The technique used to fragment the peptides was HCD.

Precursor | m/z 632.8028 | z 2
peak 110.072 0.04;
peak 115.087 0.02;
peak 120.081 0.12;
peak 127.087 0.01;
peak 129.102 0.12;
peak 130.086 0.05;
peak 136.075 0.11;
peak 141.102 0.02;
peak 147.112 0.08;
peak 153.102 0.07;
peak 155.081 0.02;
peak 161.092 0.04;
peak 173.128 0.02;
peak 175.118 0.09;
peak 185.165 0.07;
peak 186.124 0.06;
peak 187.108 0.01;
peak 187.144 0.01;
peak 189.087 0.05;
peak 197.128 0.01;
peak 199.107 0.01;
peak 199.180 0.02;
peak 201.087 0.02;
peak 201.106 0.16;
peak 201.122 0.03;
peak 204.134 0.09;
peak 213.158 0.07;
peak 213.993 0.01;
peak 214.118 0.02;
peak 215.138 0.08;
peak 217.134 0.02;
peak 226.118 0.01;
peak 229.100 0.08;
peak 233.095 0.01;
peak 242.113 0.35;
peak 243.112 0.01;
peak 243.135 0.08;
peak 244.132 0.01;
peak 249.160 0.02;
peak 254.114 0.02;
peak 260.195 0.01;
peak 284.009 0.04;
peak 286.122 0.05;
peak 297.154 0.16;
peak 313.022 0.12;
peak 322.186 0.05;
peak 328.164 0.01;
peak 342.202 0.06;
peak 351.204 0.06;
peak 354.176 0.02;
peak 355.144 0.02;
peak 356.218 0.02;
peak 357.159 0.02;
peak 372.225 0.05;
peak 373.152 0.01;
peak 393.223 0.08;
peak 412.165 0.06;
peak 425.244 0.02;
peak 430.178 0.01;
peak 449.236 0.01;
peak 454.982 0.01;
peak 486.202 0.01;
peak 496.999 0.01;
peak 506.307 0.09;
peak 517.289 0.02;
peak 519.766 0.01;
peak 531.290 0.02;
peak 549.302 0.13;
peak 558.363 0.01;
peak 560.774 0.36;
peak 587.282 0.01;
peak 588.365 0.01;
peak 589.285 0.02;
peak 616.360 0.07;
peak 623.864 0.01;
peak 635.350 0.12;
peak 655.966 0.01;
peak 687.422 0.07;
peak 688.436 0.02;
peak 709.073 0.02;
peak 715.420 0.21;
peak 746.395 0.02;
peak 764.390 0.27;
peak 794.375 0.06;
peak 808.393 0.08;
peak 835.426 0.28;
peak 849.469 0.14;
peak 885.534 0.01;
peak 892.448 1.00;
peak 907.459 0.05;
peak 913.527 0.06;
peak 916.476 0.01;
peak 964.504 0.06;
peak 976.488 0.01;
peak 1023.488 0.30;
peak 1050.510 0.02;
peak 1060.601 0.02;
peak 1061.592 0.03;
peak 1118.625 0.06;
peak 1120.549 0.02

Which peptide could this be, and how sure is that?
  SGPMGAEELAFR	confident

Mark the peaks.
175.118 y1+; 322.186 y2+; 393.223 y3+; 506.307 y4+; 635.350 y5+; 764.390 y6+; 835.426 y7+; 892.448 y8+; 1023.488 y9+; 1120.549 y10+; 560.774 y10++; 589.285 y11++; 242.113 b3+; 373.152 b4+; 430.178 b5+; 355.144 b4-H2O+; 412.165 b5-H2O+; 214.118 a3+; 127.087 internal GP-CO; 155.081 internal GP; 201.087 internal AE; 201.106 internal PM-CO; 215.138 internal EL-CO; 229.100 internal PM; 243.135 internal EL; 286.122 internal GPM; 357.159 internal PMGA; 486.202 internal PMGAE; 120.081 immonium F

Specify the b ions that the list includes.
b3, b4 and b5.